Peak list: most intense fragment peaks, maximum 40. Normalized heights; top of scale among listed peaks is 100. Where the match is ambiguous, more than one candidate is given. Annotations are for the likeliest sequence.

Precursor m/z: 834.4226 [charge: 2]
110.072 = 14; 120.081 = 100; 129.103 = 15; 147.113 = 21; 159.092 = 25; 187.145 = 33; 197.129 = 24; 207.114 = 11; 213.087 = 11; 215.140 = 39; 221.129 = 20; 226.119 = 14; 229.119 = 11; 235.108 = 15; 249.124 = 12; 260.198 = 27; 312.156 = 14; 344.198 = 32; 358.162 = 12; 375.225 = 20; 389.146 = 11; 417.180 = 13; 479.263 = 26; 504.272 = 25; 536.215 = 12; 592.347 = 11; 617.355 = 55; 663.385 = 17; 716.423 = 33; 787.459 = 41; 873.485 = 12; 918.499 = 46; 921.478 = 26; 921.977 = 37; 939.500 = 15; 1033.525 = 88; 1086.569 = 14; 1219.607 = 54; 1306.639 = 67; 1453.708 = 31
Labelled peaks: 147.11 y1, 260.20 y2, 375.23 y3, 504.27 y4, 617.36 y5, 716.42 y6, 787.46 y7, 918.50 y8, 1033.53 y9, 1219.61 y10, 1306.64 y11, 1453.71 y12, 215.14 b2, 129.10 y1-18, 197.13 b2-18, 344.20 b3-18, 187.15 a2, 207.11 int. FS-28, 221.13 int. TF-28, 229.12 int. DI, 235.11 int. FS, 249.12 int. TF, 358.16 int. LED, 389.15 int. SWD, 417.18 int. DMAV, 536.22 int. FSWD, 120.08 imm F, 159.09 imm W
Interpretation: LTFSWDMAVLEDIK
Match probability: 99%
Also possible: -
Mods: none
Calculated mass: 1666.8276 Da
Matched intensity: 81%
Cleavages seen: 12 of 13
From protein: UBX domain-containing protein 6 (UBXN6, Q9BZV1)
Position in protein: 406-419
Species: Homo sapiens

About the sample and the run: The biological source of the sample is Homo sapiens. Fragmentation was carried out by HCD.